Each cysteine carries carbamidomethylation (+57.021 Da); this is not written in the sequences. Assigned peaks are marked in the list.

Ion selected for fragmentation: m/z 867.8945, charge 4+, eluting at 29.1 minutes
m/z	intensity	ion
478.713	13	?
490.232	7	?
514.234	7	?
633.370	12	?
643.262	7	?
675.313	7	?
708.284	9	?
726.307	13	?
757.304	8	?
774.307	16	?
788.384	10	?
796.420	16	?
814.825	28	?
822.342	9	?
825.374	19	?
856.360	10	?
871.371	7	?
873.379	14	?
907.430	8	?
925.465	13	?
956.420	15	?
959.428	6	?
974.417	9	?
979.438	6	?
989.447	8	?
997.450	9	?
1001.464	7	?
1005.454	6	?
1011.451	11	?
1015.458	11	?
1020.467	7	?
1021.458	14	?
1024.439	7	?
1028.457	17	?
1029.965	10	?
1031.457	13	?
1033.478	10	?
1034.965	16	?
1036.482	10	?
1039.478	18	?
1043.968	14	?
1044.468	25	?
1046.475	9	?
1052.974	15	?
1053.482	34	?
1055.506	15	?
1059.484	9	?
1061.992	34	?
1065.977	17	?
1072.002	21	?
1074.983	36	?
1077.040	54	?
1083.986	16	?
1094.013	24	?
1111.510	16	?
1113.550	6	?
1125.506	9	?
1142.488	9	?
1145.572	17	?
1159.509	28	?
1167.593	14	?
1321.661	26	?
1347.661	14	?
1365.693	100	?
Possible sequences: none found
Observed mass: 3467.549 Da

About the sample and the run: Taxonomy: Arabidopsis thaliana. The sample: material: rosette leaf, StrepTactin affinity eluate. The proteins underwent trypsin digestion. The instrument was Q Exactive.